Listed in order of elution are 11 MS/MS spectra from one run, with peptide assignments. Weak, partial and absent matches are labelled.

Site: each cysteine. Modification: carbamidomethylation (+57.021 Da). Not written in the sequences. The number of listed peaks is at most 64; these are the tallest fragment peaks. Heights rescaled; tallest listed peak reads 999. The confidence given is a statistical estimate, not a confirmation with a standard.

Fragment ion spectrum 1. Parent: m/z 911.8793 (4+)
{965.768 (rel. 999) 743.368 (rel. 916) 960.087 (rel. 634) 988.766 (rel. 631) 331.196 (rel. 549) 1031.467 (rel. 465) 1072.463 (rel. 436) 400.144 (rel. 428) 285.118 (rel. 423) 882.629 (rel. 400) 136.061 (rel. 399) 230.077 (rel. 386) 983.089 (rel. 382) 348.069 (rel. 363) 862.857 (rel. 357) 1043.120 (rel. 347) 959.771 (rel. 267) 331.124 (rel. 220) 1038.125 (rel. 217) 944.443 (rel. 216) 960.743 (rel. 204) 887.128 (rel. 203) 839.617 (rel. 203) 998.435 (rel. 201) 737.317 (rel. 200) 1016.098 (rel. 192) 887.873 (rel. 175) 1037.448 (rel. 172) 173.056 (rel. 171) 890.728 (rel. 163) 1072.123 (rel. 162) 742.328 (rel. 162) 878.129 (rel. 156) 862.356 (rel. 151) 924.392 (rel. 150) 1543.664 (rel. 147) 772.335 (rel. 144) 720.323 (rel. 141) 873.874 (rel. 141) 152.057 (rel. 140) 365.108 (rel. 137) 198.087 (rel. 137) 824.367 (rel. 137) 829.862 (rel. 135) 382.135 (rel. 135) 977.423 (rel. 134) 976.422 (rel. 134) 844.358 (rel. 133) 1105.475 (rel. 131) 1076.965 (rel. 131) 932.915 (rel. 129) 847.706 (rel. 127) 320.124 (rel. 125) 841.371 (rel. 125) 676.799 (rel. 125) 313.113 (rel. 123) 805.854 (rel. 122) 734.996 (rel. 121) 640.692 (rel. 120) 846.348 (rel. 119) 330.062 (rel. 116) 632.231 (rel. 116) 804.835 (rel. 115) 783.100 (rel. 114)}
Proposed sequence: DGGTSYS[+79.9663]PQENSHNHSALHSSNSHSSNPSNNPSK via the M+2 peak, 0.55; or DGGTSYSPQENS[+79.9663]HNHSALHSSNSHSSNPSNNPSK via the M+2 peak, 0.10; or DGGTSYSPQENSHNHS[+79.9663]ALHSSNSHSSNPSNNPSK via the M+2 peak, 0.10; or DGGTSY[+79.9663]SPQENSHNHSALHSSNSHSSNPSNNPSK via the M+2 peak, 0.05; or another sequence or form, 0.20
From protein: WW domain-containing adapter protein with coiled-coil (WAC, Q9BTA9)
Ion assignments for the leading candidate: 331.196 y3; 743.368 y7; 944.443 y9; 1031.467 y10; 1543.664 y15; 772.335 y15(2+); 932.915 y18(2+); 734.996 y21(3+); 847.706 y24(3+); 890.728 y25(3+); 965.768 y27(3+); 173.056 b2; 230.077 b3; 331.124 b4; 676.799 y13-17(2+); 313.113 b4-18; 400.144 b5-18

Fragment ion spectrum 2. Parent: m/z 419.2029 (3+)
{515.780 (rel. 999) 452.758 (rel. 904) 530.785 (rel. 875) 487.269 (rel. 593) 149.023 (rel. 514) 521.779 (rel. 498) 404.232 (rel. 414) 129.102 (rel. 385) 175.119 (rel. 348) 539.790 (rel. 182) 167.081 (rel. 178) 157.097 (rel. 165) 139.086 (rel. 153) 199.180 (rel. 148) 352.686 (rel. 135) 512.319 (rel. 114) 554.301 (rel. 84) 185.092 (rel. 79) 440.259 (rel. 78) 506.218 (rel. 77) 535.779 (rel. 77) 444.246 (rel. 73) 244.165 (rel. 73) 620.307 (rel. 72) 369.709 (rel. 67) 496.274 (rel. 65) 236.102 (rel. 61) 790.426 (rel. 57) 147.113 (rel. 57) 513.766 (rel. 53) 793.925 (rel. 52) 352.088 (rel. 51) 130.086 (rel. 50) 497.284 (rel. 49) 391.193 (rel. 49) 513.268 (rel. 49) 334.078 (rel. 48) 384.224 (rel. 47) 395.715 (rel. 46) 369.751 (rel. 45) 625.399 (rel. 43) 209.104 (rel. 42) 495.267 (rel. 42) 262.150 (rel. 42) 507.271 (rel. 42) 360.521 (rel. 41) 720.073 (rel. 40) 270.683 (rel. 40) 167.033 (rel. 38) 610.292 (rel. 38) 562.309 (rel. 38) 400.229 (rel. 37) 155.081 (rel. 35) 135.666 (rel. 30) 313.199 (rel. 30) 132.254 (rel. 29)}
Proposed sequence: PSS[+79.9663]PPRGPGPAR, 0.95
Elemental formula: C50H83N18O18P
Error: -0.1 ppm
Explained intensity: 47%
From protein: Probable fibrosin-1 (FBRS, Q9HAH7)
Order taken from the database: P1-S2, P5-R6, G9-A11
Ion assignments: 175.119 y1; 400.229 y4; 497.284 y5; 554.301 y6; 404.232 y8(2+); 452.758 y9(2+); 185.092 b2; 352.088 b3; 790.426 y8-17; 395.715 y8-17(2+); 444.246 y9-17(2+); 487.269 y10-98(2+); 530.785 y11-98(2+); 167.081 b2-18; 334.078 b3-18; 157.097 a2; 155.081 int. GP; 562.309 int. PPRGPG

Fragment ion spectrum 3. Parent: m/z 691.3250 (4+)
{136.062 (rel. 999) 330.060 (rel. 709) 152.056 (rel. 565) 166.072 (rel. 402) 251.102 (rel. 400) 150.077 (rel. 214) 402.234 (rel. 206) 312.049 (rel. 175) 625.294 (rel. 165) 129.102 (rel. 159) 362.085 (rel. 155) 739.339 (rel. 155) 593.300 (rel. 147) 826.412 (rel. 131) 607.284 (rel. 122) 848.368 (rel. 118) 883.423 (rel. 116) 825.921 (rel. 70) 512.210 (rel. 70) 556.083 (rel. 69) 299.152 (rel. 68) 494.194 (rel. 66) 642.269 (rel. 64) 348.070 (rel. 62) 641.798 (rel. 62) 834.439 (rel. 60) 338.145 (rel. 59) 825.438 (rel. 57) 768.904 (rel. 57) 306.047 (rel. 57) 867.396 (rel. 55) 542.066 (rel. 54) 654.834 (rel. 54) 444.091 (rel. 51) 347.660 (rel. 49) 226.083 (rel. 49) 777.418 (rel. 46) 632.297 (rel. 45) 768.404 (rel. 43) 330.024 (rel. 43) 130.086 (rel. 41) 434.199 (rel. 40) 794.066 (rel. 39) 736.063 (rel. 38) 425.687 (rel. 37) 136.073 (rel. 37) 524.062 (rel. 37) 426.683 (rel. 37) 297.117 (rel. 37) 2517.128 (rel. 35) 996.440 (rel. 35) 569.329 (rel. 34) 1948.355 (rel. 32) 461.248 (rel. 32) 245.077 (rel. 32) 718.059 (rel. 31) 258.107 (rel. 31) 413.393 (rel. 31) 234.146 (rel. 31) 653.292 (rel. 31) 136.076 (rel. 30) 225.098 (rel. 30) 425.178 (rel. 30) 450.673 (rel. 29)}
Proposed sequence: AEHSSINQENGT[+79.9663]ANPIKN[+0.9840]GKTSPASK via the M+1 peak, 0.65; or AEHSSINQENGT[+79.9663]AN[+0.9840]PIKNGKTSPASK via the M+1 peak, 0.20; or another sequence or form, 0.15
From protein: BMP-2-inducible protein kinase (BMP2K, Q9NSY1)
Ion assignments for the leading candidate: 234.146 y2; 402.234 y4; 826.412 y16(2+); 883.423 y17(2+); 632.297 y18(3+); 338.145 b3; 425.178 b4; 512.210 b5; 625.294 b6; 739.339 b7; 867.396 b8; 434.199 b8(2+); 996.440 b9; 129.102 y1-18; 130.086 y1-17; 777.418 y16-98(2+); 834.439 y17-98(2+); 494.194 b5-18; 607.284 b6-18; 425.687 b8-17(2+)

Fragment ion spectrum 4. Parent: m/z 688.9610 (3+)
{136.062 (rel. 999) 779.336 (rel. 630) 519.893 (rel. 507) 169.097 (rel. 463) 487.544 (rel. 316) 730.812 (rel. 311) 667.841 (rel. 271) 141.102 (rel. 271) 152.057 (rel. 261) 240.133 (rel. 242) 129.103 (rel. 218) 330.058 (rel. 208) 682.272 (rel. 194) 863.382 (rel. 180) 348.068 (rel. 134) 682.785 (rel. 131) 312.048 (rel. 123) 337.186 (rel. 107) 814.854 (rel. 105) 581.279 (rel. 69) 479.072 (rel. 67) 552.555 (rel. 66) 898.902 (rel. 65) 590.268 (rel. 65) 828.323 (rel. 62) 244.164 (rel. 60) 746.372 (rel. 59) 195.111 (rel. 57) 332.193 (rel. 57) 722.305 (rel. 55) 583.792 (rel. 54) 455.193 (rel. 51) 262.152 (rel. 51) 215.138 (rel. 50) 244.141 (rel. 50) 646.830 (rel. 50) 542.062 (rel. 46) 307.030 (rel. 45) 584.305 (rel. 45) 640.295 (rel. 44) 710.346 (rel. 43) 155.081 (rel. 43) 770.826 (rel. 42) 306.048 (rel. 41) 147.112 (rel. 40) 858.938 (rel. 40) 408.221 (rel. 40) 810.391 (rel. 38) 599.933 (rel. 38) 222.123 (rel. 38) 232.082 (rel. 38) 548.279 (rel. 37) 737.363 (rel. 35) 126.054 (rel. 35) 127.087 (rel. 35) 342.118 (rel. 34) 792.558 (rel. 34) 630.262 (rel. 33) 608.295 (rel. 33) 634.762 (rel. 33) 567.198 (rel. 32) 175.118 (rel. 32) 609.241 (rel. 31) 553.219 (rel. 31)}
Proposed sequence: APAPAPPPSGSTSCGDRDS[+79.9663]R via the M+2 peak, 0.50; or APAPAPPPSGSTS[+79.9663]CGDRDSR via the M+2 peak, 0.15; or APAPAPPPSGST[+79.9663]SCGDRDSR via the M+2 peak, 0.10; or APAPAPPPS[+79.9663]GSTSCGDRDSR via the M+2 peak, 0.05; or another sequence or form, 0.20
From protein: Splicing factor, arginine/serine-rich 19 (SCAF1, Q9H7N4)
Ion assignments for the leading candidate: 175.118 y1; 342.118 y2; 567.198 y9(2+); 828.323 y15(2+); 169.097 b2; 240.133 b3; 337.186 b4; 408.221 b5; 244.141 y2-98; 730.812 y14-98(2+); 779.336 y15-98(2+); 814.854 y16-98(2+); 863.382 y17-98(2+); 898.902 y18-98(2+); 222.123 b3-18; 141.102 a2

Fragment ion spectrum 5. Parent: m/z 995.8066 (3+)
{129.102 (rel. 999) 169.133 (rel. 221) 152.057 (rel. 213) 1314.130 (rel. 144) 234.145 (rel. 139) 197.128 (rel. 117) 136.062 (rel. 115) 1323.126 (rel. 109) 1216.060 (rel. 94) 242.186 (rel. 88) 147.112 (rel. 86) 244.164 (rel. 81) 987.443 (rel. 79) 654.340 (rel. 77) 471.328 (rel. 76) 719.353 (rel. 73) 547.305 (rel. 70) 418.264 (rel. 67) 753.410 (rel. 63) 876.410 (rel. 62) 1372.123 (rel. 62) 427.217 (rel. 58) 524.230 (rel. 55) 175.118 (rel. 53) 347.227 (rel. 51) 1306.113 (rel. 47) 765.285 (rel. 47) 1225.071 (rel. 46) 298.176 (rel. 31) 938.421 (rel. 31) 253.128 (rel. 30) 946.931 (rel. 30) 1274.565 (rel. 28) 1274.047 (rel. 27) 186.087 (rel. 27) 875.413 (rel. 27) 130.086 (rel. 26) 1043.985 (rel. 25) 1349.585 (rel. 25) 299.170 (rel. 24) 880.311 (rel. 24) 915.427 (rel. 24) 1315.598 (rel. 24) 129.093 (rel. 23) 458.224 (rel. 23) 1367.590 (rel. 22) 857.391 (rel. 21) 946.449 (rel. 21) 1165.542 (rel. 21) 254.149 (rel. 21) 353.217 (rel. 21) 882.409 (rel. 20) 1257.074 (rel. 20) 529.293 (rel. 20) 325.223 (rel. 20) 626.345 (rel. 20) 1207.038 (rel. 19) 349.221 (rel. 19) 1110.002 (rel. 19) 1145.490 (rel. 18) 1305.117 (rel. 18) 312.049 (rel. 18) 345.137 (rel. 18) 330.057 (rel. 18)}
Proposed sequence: IKPVTENLVLSSHTGFCQSS[+79.9663]GDEALSK via the M+1 peak, 0.50; or IKPVTENLVLSSHTGFCQS[+79.9663]SGDEALSK via the M+1 peak, 0.40; or another sequence or form, 0.10
From protein: Transcriptional regulator ATRX (ATRX, P46100)
Ion assignments for the leading candidate: 147.112 y1; 234.145 y2; 347.227 y3; 418.264 y4; 547.305 y5; 719.353 y7; 1274.047 y23(2+); 1372.123 y25(2+); 242.186 b2; 129.102 y1-18; 130.086 y1-17; 529.293 y5-18; 875.413 y9-98; 1367.590 y13-98; 1225.071 y23-98(2+); 1323.126 y25-98(2+); 298.176 int. PVT; 325.223 int. KPV; 345.137 int. TEN; 427.217 int. PVTE; 458.224 int. TENL; 654.340 int. PVTENL; 876.410 y9-98 M+1

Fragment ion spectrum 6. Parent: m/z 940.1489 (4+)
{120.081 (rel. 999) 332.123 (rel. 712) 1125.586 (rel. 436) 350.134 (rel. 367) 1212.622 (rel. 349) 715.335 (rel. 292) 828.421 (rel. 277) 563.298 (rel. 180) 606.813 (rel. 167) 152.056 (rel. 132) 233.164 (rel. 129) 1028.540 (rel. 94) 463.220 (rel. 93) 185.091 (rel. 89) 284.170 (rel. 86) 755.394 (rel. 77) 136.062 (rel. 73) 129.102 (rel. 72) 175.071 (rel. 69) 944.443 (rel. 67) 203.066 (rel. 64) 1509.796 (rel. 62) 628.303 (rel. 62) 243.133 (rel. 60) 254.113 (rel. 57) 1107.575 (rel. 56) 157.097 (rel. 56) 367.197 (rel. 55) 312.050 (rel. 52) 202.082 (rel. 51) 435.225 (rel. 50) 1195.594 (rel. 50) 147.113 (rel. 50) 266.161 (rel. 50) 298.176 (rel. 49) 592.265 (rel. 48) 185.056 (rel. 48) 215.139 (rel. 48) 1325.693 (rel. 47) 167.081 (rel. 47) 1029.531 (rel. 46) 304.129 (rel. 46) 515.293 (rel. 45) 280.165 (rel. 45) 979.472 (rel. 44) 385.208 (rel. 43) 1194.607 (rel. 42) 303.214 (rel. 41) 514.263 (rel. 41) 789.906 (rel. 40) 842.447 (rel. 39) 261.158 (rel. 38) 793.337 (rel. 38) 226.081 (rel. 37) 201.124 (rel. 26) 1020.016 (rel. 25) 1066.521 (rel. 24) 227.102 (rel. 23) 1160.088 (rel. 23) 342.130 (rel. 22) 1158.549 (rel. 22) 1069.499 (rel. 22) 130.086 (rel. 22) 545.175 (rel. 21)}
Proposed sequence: DSFIENSSSNCTS[+79.9663]GSSKPNS[+79.9663]PSISPSILSNTEHK via the M+2 peak, 0.30; or DSFIENSSSNCTSGSS[+79.9663]KPNS[+79.9663]PSISPSILSNTEHK via the M+2 peak, 0.25; or DSFIENSSSNCTSGS[+79.9663]SKPNS[+79.9663]PSISPSILSNTEHK via the M+2 peak, 0.25; or DSFIENSSS[+79.9663]NCTSGSSKPNS[+79.9663]PSISPSILSNTEHK via the M+2 peak, 0.05; or another sequence or form, 0.15
From protein: Ataxin-2 (ATXN2, Q99700)
Ion assignments for the leading candidate: 147.113 y1; 284.170 y2; 514.263 y4; 628.303 y5; 715.335 y6; 828.421 y7; 1028.540 y9; 1125.586 y10; 563.298 y10(2+); 1212.622 y11; 606.813 y11(2+); 1325.693 y12; 1509.796 y14; 755.394 y14(2+); 944.443 y17(2+); 203.066 b2; 350.134 b3; 463.220 b4; 592.265 b5; 793.337 b7; 129.102 y1-18; 130.086 y1-17; 266.161 y2-18; 1107.575 y10-18; 1194.607 y11-18; 1195.594 y11-17; 789.906 y15-98(2+); 1158.549 y22-98(2+); 185.056 b2-18; 332.123 b3-18; 175.071 a2; 435.225 a4; 157.097 int. PS-28; 167.081 int. PS-18; 185.091 int. PS; 201.124 int. SI; 202.082 int. NS; 215.139 int. IE-28; 233.164 int. FI-28; 243.133 int. IE; 261.158 int. FI; 280.165 int. PSI-18; 298.176 int. PSI; 385.208 int. PSIS; 120.081 Imm-F

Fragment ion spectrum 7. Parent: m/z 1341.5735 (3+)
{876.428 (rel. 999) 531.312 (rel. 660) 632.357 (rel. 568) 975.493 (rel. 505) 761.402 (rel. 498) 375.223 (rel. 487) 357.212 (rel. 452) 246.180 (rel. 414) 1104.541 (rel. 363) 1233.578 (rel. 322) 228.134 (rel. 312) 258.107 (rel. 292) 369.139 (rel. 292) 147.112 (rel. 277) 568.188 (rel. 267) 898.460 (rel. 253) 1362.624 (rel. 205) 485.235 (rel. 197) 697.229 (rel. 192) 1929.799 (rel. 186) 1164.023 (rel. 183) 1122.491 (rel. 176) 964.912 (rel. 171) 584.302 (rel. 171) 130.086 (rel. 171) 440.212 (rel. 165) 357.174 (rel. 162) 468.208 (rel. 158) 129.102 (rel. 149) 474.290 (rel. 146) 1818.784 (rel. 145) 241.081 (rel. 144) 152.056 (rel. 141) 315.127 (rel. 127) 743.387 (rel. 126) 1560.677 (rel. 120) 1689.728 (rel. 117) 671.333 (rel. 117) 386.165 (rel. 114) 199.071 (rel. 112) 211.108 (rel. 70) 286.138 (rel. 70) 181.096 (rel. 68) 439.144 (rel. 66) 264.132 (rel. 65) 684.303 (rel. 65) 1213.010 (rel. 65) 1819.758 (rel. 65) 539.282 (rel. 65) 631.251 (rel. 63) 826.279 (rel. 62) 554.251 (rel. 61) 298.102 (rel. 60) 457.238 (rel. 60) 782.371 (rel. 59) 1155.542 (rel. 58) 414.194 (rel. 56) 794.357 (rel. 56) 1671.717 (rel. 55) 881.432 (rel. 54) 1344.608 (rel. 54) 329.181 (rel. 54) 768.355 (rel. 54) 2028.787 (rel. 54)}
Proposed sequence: VQGEAVSNIQENTQT[+79.9663]PTVQEES[+79.9663]EEEEVDETGVEVK via the M+2 peak, 0.85; or VQGEAVSNIQENTQT[+79.9663]PT[+79.9663]VQEESEEEEVDETGVEVK via the M+2 peak, 0.05
Elemental formula: C158H256N42O76P2
Explained intensity: 77%
From protein: Nascent polypeptide-associated complex subunit alpha (NACA, Q13765)
Order taken from the database: V1-Q2, G3-E4, N8-I9, Q10-E23
Ion assignments for the leading candidate: 147.112 y1; 246.180 y2; 375.223 y3; 474.290 y4; 531.312 y5; 632.357 y6; 761.402 y7; 876.428 y8; 975.493 y9; 1104.541 y10; 1233.578 y11; 1362.624 y12; 228.134 b2; 414.194 b4; 485.235 b5; 584.302 b6; 671.333 b7; 898.460 b9; 129.102 y1-18; 130.086 y1-17; 357.212 y3-18; 743.387 y7-18; 1344.608 y12-18; 1560.677 y14-98; 1689.728 y15-98; 1818.784 y16-98; 1122.491 y20-98(2+); 1213.010 y21-98(2+); 211.108 b2-17; 468.208 b5-17; 768.355 b8-17; 881.432 b9-17; 457.238 a5; 258.107 int. QE; 286.138 int. GVE; 315.127 int. QGE; 329.181 int. TVQ; 357.174 int. VQE; 386.165 int. QGEA

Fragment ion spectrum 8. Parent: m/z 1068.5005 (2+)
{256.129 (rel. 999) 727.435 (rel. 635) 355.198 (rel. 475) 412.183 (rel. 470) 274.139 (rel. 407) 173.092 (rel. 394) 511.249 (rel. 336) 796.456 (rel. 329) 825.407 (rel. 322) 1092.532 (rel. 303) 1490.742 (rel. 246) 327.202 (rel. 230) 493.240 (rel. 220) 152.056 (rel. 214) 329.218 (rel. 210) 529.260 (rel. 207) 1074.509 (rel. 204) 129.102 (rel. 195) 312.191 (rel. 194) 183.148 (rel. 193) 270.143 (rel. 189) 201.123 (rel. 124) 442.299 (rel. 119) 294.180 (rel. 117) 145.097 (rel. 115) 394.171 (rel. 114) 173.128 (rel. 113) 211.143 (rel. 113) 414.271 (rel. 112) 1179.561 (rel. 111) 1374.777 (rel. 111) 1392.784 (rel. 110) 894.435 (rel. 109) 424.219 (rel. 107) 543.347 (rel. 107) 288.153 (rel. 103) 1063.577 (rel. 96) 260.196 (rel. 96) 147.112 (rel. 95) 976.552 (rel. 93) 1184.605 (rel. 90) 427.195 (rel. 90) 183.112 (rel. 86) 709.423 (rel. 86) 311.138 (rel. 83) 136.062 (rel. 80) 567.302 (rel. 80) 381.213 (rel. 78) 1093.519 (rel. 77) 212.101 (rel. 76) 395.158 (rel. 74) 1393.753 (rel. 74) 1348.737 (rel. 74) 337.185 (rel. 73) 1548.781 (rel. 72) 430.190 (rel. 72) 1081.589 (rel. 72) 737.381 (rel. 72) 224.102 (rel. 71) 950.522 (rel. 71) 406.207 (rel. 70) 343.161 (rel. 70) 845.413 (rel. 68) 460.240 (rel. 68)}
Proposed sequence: TATVSSPLTSPTS[+79.9663]PSTLS[+79.9663]LK via the M+1 peak, 0.55; or TATVSSPLTS[+79.9663]PTSPSTLS[+79.9663]LK via the M+1 peak, 0.40
From protein: Bridging integrator 2 (BIN2, Q9UBW5)
Ion assignments for the leading candidate: 147.112 y1; 260.196 y2; 427.195 y3; 825.407 y7; 173.092 b2; 274.139 b3; 460.240 b5; 129.102 y1-18; 329.218 y3-98; 442.299 y4-98; 543.347 y5-98; 727.435 y7-98; 894.435 y8-98; 1092.532 y10-98; 1179.561 y11-98; 1490.742 y14-98; 256.129 b3-18; 355.198 b4-18; 529.260 b6-18; 145.097 a2; 173.128 int. TV-28; 183.112 int. TV-18; 183.148 int. PL-28; 201.123 int. TV; 211.143 int. PL; 270.143 int. TVS-18; 288.153 int. TVS; 294.180 int. PLT-18; 312.191 int. PLT; 394.171 int. LS[+79.9663]L

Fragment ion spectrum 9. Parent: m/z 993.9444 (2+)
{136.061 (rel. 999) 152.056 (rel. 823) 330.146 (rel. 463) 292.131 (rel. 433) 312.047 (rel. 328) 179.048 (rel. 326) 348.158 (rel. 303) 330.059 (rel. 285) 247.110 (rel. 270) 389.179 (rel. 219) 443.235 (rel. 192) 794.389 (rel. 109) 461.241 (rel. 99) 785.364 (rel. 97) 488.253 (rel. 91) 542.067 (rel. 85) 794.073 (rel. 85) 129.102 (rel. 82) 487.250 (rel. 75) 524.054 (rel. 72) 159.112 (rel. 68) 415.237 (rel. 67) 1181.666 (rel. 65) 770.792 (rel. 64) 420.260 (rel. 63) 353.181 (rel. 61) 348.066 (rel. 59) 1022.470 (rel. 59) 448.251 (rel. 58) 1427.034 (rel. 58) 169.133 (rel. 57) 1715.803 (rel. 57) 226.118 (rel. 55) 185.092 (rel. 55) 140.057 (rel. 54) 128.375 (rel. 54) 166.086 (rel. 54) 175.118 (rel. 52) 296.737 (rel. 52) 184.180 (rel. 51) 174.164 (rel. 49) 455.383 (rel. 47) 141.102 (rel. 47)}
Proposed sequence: VM[+15.9949]TIPYQPMPASS[+79.9663]PVIC, 0.65; or VM[+15.9949]TIPYQPMPAS[+79.9663]SPVIC, 0.15; or VM[+15.9949]TIPY[+79.9663]QPMPASSPVIC, 0.05; or another sequence or form, 0.15
From protein: Poly(rC)-binding protein 1 (PCBP1, Q15365)
Ion assignments for the leading candidate: 179.048 y1; 292.131 y2; 488.253 y4; 247.110 b2; 348.158 b3; 461.241 b4; 330.146 b3-18; 443.235 b4-18; 389.179 int. PYQ

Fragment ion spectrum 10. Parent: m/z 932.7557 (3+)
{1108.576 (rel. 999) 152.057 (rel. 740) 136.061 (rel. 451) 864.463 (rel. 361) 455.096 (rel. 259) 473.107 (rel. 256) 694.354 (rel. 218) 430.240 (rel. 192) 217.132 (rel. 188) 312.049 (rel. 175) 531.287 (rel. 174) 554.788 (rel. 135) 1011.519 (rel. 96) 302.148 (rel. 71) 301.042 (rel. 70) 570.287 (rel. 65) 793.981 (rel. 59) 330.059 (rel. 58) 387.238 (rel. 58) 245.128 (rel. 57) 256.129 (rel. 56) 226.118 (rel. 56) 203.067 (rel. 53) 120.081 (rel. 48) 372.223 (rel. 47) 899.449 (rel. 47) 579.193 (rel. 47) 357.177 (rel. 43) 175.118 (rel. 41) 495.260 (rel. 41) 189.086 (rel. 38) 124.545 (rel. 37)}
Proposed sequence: S[+79.9663]VSSVAGM[+15.9949]GMDPSTAGGVPFGLYTPASR via the M+1 peak, 0.25; or SVSS[+79.9663]VAGM[+15.9949]GMDPSTAGGVPFGLYTPASR via the M+1 peak, 0.20; or SVS[+79.9663]SVAGM[+15.9949]GMDPSTAGGVPFGLYTPASR via the M+1 peak, 0.20; or SVSSVAGMGM[+15.9949]DPS[+79.9663]TAGGVPFGLYTPASR via the M+1 peak, 0.10; or another sequence or form, 0.25
Ion assignments for the leading candidate: 175.118 y1; 430.240 y4; 531.287 y5; 694.354 y6; 864.463 y8; 1011.519 y9; 1108.576 y10; 554.788 y10(2+); 245.128 y2-17; 256.129 b3-98; 570.287 b7-98; 189.086 int. ST; 302.148 int. PFG; 357.177 int. PSTA; 120.081 Imm-F

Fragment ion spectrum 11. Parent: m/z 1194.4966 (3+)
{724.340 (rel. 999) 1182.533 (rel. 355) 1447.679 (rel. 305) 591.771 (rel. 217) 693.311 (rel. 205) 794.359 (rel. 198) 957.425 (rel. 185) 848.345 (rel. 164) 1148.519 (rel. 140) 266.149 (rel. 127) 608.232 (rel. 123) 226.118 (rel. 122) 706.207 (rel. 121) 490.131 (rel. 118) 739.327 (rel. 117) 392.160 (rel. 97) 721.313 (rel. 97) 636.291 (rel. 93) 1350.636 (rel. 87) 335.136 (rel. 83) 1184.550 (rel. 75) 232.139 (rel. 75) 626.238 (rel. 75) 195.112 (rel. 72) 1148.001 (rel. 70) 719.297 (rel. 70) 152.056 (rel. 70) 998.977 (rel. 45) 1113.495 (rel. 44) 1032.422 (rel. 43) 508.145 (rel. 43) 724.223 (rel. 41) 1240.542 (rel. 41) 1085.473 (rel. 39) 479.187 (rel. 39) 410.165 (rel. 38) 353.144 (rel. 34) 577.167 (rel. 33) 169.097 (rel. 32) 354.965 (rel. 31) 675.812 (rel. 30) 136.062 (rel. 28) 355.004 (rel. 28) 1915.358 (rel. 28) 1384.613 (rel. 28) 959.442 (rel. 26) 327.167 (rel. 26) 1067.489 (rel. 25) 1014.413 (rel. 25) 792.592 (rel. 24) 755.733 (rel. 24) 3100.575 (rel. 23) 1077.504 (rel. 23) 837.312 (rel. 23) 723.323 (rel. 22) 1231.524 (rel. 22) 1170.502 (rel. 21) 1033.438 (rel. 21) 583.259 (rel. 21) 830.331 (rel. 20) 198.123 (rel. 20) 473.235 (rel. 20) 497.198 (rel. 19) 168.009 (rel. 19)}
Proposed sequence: QAS[+79.9663]TGSELCSPSPGSGSFGEEPPAPQYTGPFCGR via the M+2 peak, 0.65; or QAST[+79.9663]GSELCSPSPGSGSFGEEPPAPQYTGPFCGR via the M+2 peak, 0.15; or QASTGS[+79.9663]ELCSPSPGSGSFGEEPPAPQYTGPFCGR via the M+2 peak, 0.05
From protein: SAM and SH3 domain-containing protein 3 (SASH3, O75995)
Ion assignments for the leading candidate: 232.139 y2; 636.291 y5; 693.311 y6; 794.359 y7; 957.425 y8; 1085.473 y9; 1182.533 y10; 591.771 y10(2+); 1350.636 y12; 675.812 y12(2+); 1447.679 y13; 724.340 y13(2+); 1148.001 y22(2+); 583.259 y10-17(2+); 1231.524 y24-17(2+); 508.145 b5-17; 724.223 b7-17; 169.097 int. PA; 195.112 int. PP; 198.123 int. PQ-28; 226.118 int. PQ; 266.149 int. PPA

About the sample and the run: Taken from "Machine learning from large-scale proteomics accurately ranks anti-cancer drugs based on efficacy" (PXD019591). Source organism: Homo sapiens. Recorded for this sample: material: cancer cell line. Proteins were digested with trypsin. Spectra were recorded on Q Exactive Plus using HCD fragmentation.